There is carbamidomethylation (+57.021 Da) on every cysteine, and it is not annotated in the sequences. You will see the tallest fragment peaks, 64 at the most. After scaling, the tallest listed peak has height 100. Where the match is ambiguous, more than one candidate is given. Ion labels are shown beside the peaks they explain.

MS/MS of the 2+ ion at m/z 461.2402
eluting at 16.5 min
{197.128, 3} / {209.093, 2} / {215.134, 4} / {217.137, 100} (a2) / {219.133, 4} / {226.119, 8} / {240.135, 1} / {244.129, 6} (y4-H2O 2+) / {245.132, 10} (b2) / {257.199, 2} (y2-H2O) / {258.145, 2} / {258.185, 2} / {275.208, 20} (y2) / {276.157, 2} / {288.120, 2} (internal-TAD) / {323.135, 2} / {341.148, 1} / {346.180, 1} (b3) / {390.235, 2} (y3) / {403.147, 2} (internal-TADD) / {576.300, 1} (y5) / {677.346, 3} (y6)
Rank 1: MLTADDKK
Match probability: 0.98
Modifications: none
Chemical formula: C38H68N10O14S
Calculated mass: 920.4637 Da
Mass error: +2.3 ppm
Intensity explained: 83%
Backbone bonds with an ion: 4 of 7
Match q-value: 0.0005
From protein: Hemoglobin subunit alpha-D (HBA1, A0A1V0ENL2)
Position in protein: 1-8
Taxon: Anser cygnoides
Precursor neutral mass: 920.466 Da
Stretches of unproven order: M1-L2, A4-D5

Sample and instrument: The study identifies species-specific tryptic peptides of blood proteins from seven animal species (cat, cow, dog, goose, hen, human, pig) to determine the animal origin of blood used in artworks. Reference blood samples, model blood coatings and samples from lacquer artworks were digested and analysed by LC-MS/MS. Reference samples were each measured three times. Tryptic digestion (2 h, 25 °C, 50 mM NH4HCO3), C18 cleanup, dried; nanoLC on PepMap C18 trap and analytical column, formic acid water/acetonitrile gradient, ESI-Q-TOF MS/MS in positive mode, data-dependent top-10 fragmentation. Sample details: extract: tryptic peptide digest. The proteins had been digested by trypsin. For these measurements the instrument was timsTOF HT.